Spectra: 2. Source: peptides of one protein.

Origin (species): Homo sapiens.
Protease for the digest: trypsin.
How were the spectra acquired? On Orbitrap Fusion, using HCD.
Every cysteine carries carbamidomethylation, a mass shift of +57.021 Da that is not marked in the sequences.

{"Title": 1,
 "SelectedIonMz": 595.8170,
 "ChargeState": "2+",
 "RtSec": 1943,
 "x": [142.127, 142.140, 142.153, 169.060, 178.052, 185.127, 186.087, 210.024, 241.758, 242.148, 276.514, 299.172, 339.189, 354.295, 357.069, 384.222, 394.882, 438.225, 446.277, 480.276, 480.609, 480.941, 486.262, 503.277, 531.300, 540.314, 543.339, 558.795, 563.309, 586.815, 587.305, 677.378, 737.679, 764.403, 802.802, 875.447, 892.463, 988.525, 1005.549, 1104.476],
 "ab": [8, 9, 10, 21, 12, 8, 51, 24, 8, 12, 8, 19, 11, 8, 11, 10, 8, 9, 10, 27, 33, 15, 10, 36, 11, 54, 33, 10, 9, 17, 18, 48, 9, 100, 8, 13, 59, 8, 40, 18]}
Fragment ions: y1 185.13; y3 384.22; y5 540.31; y6 677.38; y6++ 339.19; y7 764.40; y8 892.46; y9 1005.55; y9++ 503.28; b2 186.09; b3 299.17; y8-NH3++ 438.23; y9-NH3 988.53; y10-NH3++ 558.80; b2-NH3 169.06; prec-H2O++ 586.82; prec-NH3++ 587.31; QL internal 242.15
Ranked matches: {"GQLQSHGVQAR(+10.01)": "almost certain, 99%"}

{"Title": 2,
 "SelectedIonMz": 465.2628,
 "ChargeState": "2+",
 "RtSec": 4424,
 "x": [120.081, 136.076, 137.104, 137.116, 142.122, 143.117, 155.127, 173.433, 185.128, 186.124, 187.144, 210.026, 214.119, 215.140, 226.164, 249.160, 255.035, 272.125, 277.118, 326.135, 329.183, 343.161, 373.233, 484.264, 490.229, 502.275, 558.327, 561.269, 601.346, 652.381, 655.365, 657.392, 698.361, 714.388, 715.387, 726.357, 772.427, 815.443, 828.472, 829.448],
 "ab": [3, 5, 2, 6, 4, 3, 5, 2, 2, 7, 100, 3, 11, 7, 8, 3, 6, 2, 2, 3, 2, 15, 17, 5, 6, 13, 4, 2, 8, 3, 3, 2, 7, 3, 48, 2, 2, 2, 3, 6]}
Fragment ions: y1 155.13; y2 226.16; y3 373.23; y4 502.28; y5 601.35; y6 715.39; y7 828.47; b2 215.14; b3 329.18; y1-H2O 137.12; y4-H2O 484.26; y6-NH3 698.36; a2 187.14; NV-CO internal 186.12; NV internal 214.12; EF internal 277.12; NVE internal 343.16; NVEF internal 490.23; F immonium 120.08
Ranked matches: {"TINVEFAK(+8.01)": "almost certain, 99%"}

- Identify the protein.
  RNA-binding protein 10 (RBM10, P98175).

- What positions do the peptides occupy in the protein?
  GQLQSHGVQAR (147-157), TINVEFAK (376-383).

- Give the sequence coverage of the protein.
  Sequence coverage: 19/930 residues, 2%.